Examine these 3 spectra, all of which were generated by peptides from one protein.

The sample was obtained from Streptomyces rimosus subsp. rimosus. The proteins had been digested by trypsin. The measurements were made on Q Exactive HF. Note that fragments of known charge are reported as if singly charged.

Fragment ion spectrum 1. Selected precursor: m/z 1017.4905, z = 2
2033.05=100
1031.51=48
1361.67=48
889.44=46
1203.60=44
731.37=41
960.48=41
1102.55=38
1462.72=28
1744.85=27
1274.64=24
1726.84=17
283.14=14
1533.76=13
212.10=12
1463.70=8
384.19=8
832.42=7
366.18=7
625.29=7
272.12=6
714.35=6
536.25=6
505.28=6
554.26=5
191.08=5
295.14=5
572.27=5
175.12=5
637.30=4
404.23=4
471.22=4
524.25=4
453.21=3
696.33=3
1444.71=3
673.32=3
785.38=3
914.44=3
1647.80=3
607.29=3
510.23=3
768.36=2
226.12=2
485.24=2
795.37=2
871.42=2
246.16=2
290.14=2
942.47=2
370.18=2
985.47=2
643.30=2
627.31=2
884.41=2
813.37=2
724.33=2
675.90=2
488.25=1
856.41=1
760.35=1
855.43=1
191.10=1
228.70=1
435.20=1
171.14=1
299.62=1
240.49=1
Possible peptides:
  STTPNATSATAAAGTPETGTAR, almost certain, 99%
Assignments: {"y1+": 175.12, "y2+": 246.16, "y4+": 404.23, "y5+": 505.28, "y7+": 731.37, "y8+": 832.42, "y9+": 889.44, "y10+": 960.48, "y11+": 1031.51, "y12+": 1102.55, "y13+": 1203.60, "y14+": 1274.64, "y15+": 1361.67, "y16+": 1462.72, "y17+": 1533.76, "y18+": 1647.80, "y19+": 1744.85, "b3+": 290.14, "b6+": 572.27, "b7+": 673.32, "b8+": 760.35, "y5-NH3+": 488.25, "y9-H2O+": 871.42, "y10-H2O+": 942.47, "y16-H2O+": 1444.71, "y19-H2O+": 1726.84, "y20-H2O++": 914.44, "b3-H2O+": 272.12, "b6-H2O+": 554.26, "b9-H2O+": 813.37, "int. PN": 212.10, "int. PNA": 283.14, "int. TPNA": 384.19, "int. PNATS": 471.22}

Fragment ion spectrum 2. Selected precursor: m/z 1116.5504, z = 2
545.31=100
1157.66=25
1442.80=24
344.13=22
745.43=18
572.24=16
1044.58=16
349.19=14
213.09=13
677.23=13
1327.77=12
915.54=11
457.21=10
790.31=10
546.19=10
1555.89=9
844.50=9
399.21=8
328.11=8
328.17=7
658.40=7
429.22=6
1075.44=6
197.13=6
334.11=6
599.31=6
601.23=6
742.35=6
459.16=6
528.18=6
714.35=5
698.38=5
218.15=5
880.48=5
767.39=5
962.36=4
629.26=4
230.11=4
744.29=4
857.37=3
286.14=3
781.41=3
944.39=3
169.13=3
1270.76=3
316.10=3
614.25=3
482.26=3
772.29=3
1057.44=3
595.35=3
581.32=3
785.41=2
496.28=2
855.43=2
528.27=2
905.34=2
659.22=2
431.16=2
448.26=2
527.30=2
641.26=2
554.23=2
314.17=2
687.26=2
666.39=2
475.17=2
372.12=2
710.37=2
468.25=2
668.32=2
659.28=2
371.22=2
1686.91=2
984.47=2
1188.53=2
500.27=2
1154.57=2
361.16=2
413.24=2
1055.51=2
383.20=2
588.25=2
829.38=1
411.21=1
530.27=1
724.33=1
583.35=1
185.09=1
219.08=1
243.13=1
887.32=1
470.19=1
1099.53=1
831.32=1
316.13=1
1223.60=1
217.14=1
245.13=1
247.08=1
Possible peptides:
  MSDPDMIDGIIEAVSIPVMAK, almost certain, 99%
Assignments: {"y2+": 218.15, "y3+": 349.19, "y4+": 448.26, "y5+": 545.31, "y6+": 658.40, "y7+": 745.43, "y8+": 844.50, "y9+": 915.54, "y10+": 1044.58, "y11+": 1157.66, "y13+": 1327.77, "y14+": 1442.80, "y15+": 1555.89, "y16+": 1686.91, "b2+": 219.08, "b3+": 334.11, "b4+": 431.16, "b5+": 546.19, "b6+": 677.23, "b7+": 790.31, "b8+": 905.34, "b9+": 962.36, "b10+": 1075.44, "b11+": 1188.53, "b3-H2O+": 316.10, "b5-H2O+": 528.18, "b6-H2O+": 659.22, "b8-H2O+": 887.32, "b10-H2O+": 1057.44, "int. PV-CO": 169.13, "int. DP-CO": 185.09, "int. PV": 197.13, "int. DP": 213.09, "int. MI-CO": 217.14, "int. IE": 243.13, "int. MI": 245.13, "int. DM": 247.08, "int. IDG": 286.14, "int. IEA": 314.17, "int. DPD": 328.11, "int. PVM": 328.17, "int. PDM": 344.13, "int. PVMA": 399.21, "int. GIIE": 413.24, "int. PDMI": 457.21, "int. DPDM": 459.16, "int. PDMID": 572.24, "int. PDMIDG": 629.26}

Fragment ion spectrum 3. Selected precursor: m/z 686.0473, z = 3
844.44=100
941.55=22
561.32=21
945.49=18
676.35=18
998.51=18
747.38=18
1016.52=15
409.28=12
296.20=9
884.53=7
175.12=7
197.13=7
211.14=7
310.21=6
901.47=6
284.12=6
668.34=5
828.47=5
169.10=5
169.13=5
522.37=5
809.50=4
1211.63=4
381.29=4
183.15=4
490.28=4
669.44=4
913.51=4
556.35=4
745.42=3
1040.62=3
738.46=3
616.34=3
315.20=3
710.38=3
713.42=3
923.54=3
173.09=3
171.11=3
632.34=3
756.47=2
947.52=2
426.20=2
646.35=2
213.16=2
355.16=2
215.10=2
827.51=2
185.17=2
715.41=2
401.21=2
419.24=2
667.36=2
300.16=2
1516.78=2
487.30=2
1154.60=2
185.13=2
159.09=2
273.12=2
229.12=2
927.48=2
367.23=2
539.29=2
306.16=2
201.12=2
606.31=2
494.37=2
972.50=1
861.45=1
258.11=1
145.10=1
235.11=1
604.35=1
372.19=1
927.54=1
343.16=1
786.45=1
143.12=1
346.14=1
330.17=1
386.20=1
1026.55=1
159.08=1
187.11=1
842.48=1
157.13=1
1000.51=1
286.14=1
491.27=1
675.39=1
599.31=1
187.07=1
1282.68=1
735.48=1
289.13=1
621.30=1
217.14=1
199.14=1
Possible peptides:
  LPVVLFSAGGVATPADAALMR, almost certain, 99%
Assignments: {"y1+": 175.12, "y2+": 306.16, "y3+": 419.24, "y4+": 490.28, "y5+": 561.32, "y6+": 676.35, "y7+": 747.38, "y8+": 844.44, "y9+": 945.49, "y10+": 1016.52, "b2+": 211.14, "b3+": 310.21, "b4+": 409.28, "b5+": 522.37, "b6+": 669.44, "b7+": 756.47, "b8+": 827.51, "b9+": 884.53, "b10+": 941.55, "b11+": 1040.62, "y2-NH3+": 289.13, "y9-H2O+": 927.48, "y10-H2O+": 998.51, "y12-H2O+": 1154.60, "y13-H2O+": 1211.63, "y13-H2O++": 606.31, "y16-H2O+": 1516.78, "b7-H2O+": 738.46, "b8-H2O+": 809.50, "b10-H2O+": 923.54, "a2+": 183.15, "a4+": 381.29, "a5+": 494.37, "int. VA-CO": 143.12, "int. AT-CO": 145.10, "int. AL-CO": 157.13, "int. SA": 159.08, "int. PA": 169.10, "int. PV-CO": 169.13, "int. VA": 171.11, "int. AT": 173.09, "int. AL": 185.13, "int. VL-CO": 185.17, "int. AD": 187.07, "int. PV": 197.13, "int. VV": 199.14, "int. VL": 213.16, "int. FS": 235.11, "int. ADA": 258.11, "int. SAGG": 273.12, "int. PAD": 284.12, "int. PVV": 296.20, "int. PADA": 355.16, "int. PADAA": 426.20, "int. PADAAL": 539.29, "int. PVVLF": 556.35}

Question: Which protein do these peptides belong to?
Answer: Pyridoxal 5'-phosphate synthase subunit PdxS (pdxS, A0ABY3ZAM8).

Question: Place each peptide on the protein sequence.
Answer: STTPNATSATAAAGTPETGTAR (2-23), MSDPDMIDGIIEAVSIPVMAK (76-96), LPVVLFSAGGVATPADAALMR (220-240).

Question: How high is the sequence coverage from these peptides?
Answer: They cover 64 of 309 residues (21%).